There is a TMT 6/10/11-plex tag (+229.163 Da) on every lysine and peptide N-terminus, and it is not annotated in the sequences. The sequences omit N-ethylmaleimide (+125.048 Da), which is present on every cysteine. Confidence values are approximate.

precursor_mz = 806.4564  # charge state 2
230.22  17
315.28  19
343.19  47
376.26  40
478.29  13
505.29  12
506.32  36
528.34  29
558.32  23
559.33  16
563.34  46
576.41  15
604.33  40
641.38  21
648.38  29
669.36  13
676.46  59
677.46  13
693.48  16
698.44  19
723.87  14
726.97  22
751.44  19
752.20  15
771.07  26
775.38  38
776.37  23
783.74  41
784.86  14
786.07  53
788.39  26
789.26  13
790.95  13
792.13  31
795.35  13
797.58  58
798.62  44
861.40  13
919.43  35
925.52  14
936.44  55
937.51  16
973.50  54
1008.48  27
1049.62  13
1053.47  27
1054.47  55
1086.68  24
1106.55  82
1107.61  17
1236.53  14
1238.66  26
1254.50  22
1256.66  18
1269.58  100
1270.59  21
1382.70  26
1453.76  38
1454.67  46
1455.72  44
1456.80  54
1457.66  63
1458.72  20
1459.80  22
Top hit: LYGIQGFCK, probability 99%
Chemical formula: C70[13C]8H120N14[15N]2O18S | Monoisotopic mass: 1610.8896 Da | Share of listed intensity explained: 40% | Backbone bonds with an ion: 7 of 8 | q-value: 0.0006 | Neutral mass: 1610.898 Da | Residues the ladder does not order: Q5-G6
Fragment matches:
315.28  a1
343.19  b1
376.26  y1
478.29  a2
506.32  b2
563.34  b3
604.33  y2
648.38  a4
676.46  b4
677.46  b4 M+1
751.44  y3
797.58  parent-H2O^2
861.40  b6
936.44  y5
937.51  y5 M+1
1008.48  b7
1049.62  y6
1106.55  y7
1107.61  y7 M+1
1236.53  b8
1269.58  y8
1270.59  y8 M+1

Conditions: Sample source (organism): Mus musculus. The sample was digested using trypsin. Peptides were fragmented with CID and the spectra were recorded on LTQ Orbitrap Velos. MS2 resolution: low (0.5 m/z tolerance).